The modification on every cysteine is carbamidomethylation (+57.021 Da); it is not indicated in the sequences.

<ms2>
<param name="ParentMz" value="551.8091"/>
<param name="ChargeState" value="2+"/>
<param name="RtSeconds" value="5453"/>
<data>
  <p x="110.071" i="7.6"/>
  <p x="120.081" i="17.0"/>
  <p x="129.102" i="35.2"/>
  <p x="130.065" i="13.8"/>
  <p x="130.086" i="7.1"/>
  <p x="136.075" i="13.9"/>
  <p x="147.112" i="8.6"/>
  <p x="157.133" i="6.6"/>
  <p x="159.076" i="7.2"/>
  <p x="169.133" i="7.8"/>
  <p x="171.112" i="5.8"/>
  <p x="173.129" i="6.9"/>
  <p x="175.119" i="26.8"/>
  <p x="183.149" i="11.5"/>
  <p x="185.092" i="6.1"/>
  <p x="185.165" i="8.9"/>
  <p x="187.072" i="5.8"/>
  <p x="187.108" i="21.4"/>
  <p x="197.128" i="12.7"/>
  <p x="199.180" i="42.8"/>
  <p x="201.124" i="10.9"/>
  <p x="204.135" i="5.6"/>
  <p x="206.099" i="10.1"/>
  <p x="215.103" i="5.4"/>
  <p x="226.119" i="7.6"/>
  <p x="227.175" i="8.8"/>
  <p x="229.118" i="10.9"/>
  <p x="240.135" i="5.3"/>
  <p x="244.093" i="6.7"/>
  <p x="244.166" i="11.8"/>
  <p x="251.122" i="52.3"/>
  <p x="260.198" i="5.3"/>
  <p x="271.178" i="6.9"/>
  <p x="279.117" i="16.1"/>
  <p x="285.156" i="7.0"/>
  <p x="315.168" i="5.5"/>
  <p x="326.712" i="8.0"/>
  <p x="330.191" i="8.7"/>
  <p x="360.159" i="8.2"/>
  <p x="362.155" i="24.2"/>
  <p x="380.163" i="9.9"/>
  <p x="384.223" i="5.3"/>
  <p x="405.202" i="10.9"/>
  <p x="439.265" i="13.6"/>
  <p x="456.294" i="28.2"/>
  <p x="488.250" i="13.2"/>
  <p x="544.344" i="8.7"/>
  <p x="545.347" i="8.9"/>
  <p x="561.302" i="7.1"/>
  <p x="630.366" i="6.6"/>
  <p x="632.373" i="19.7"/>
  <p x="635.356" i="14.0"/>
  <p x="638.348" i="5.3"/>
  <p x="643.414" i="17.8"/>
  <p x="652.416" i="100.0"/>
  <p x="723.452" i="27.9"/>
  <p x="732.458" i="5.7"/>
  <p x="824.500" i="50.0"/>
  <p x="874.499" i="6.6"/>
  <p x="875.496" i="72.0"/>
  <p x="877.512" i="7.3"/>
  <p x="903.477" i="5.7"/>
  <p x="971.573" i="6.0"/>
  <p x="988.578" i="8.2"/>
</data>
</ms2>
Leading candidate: MFTAPVPALR
How sure: almost certain
Next best: none
Formula: C51H83N13O12S
Error: +2.9 ppm
Cleavages seen: 6 of 9
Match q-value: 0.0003
From protein: Glutamate decarboxylase (gadB, I6YG46)
Protein positions: 21-30
Species: Mycobacterium tuberculosis
Measured neutral mass: 1101.604 Da
Identified fragments: 175.12 (y1); 456.29 (y4); 652.42 (y6); 326.71 (y6++); 723.45 (y7); 824.50 (y8); 971.57 (y9); 279.12 (b2); 380.16 (b3); 271.18 (y2-NH3); 439.27 (y4-NH3); 362.16 (b3-H2O); 251.12 (a2); 169.13 (int(PV-CO)); 197.13 (int(PV)); 120.08 (immonium F)

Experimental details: The sample material stems from Mycobacterium tuberculosis H37Rv. Enzyme: trypsin. MS/MS acquired on Orbitrap Eclipse.